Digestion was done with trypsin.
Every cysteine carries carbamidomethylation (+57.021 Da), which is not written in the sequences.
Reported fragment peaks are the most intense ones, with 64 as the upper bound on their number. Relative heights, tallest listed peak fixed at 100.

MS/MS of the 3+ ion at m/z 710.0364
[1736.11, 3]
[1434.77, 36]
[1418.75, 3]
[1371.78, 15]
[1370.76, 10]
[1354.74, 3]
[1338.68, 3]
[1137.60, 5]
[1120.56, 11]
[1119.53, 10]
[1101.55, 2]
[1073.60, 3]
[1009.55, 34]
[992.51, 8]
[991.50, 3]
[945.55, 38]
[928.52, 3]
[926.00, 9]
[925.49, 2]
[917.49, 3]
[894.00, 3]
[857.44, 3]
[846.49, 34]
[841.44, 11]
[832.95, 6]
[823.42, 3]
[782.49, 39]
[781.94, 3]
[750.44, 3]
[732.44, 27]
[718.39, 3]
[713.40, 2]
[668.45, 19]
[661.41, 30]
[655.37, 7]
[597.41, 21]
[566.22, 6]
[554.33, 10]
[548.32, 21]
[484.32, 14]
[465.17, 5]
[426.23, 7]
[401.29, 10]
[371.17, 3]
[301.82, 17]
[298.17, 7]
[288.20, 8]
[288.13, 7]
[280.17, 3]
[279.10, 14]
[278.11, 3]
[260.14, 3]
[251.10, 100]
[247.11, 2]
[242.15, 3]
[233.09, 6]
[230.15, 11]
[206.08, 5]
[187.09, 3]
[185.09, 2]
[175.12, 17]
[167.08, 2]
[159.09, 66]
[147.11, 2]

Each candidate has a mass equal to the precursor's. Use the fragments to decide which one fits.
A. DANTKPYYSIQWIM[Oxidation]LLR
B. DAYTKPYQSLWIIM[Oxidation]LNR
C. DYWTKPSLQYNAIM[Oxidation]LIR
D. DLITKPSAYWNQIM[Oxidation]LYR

C, that is, DYWTKPSLQYNAIM[Oxidation]LIR. Matched b and y ions per candidate: 5 for A, 1 for B, 17 for C and 1 for D.

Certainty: 99%
Peaks accounted for:
imm. W 159.09
internal-PS-18 167.08
y1 175.12
internal-PS 185.09
internal-TK 230.15
internal-LQ 242.15
a2 251.10
internal-WT-28 260.14
internal-YN 278.11
b2 279.10
internal-PSL-18 280.17
internal-WT 288.13
y2 288.20
internal-PSL 298.17
y3 401.29
internal-PSLQ 426.23
b3 465.17
y4-64 484.32
y4 548.32
b4 566.22
y5-64 597.41
y5 661.41
y6-64 668.45
y6 732.44
y13^2+ 781.94
y7-64 782.49
y7 846.49
y15^2+ 925.49
y8-64 945.55
b8 991.50
y8-17 992.51
y8 1009.55
b9-18 1101.55
b9 1119.53
y9 1137.60
y12 1434.77